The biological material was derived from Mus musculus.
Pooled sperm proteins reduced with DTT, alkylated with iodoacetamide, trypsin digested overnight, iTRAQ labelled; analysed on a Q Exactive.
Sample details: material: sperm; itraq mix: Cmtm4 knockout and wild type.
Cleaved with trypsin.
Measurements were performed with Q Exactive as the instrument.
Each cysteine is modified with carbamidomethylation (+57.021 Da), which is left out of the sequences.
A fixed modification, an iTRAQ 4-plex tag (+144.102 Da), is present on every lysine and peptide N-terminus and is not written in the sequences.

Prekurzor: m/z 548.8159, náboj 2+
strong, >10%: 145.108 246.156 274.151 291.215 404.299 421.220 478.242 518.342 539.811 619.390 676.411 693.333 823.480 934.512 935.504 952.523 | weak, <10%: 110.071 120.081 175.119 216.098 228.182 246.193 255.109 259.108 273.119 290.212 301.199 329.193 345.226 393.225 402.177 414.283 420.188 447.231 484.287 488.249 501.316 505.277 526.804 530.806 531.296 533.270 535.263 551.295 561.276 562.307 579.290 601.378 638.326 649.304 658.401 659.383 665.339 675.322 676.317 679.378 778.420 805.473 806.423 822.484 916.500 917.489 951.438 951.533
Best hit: EFGTNIK
Chance of being right: 99%
Mass error: +0.4 ppm; Explained intensity: 73%; Source protein: Endoplasmin (Hsp90b1, P08113); Organism: Mus musculus; Measured neutral mass: 1095.617 Da; Order not shown by the fragments: none
Peak identities: 291.22 (y1) | 823.48 (y6) | 274.15 (b1) | 246.16 (a1) | 676.41 (y5) | 145.11 (whole tag) | 404.30 (y2) | 693.33 (b5) | 518.34 (y3) | 539.81 (precursor-H2O++) | 619.39 (y4) | 421.22 (b2) | 478.24 (b3) | 561.28 (b4-H2O) | 806.42 (b6) | 675.32 (b5-H2O) | 579.29 (b4) | 805.47 (y6-H2O) | 501.32 (y3-NH3) | 658.40 (y5-H2O) | 273.12 (int(GTN)) | 665.34 (a5) | 420.19 (int(FGTN)) | 393.23 (a2) | 778.42 (a6) | 216.10 (int(TN)) | 551.30 (a4) | 120.08 (imm(F)) | 659.38 (y5-NH3) | 255.11 (int(GTN-H2O)) | 601.38 (y4-H2O)